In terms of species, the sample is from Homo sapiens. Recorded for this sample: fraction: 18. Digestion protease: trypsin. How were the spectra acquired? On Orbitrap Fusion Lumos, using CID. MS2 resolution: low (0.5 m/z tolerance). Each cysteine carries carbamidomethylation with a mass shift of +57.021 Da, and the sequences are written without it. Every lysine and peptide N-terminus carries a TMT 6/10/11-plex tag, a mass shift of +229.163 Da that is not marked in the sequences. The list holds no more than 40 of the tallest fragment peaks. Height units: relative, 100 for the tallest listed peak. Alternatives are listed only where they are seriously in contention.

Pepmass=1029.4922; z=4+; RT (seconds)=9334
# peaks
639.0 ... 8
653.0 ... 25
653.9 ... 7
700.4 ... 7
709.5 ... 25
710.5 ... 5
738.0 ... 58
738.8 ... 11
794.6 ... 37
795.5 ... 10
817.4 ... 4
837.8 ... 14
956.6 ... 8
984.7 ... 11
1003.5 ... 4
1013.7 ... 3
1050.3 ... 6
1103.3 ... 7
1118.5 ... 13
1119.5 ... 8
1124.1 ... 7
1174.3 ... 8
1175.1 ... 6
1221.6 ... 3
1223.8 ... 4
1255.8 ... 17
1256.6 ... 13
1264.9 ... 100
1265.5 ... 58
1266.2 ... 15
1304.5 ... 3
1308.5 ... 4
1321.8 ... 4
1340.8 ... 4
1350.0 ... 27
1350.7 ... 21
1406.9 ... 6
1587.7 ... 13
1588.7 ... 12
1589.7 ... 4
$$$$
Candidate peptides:
  EAMQQADDWLGIPQVITPEEIVDPNVDEHSVM(ox)TY	0.50
  anything else	0.50
Precursor neutral mass: 4113.940 Da
Fragment matches:
653.0 b9^2+
709.5 b10^2+
738.0 b11^2+
794.6 b12^2+
817.4 b5
956.6 b15^2+
1003.5 b7
1118.5 b8
1119.5 b8 isotope
1255.8 y22-H2O^2+
1264.9 y22^2+
1304.5 b9
1340.8 y24-H2O^2+
1350.0 y24^2+
1587.7 b12
1588.7 b12 isotope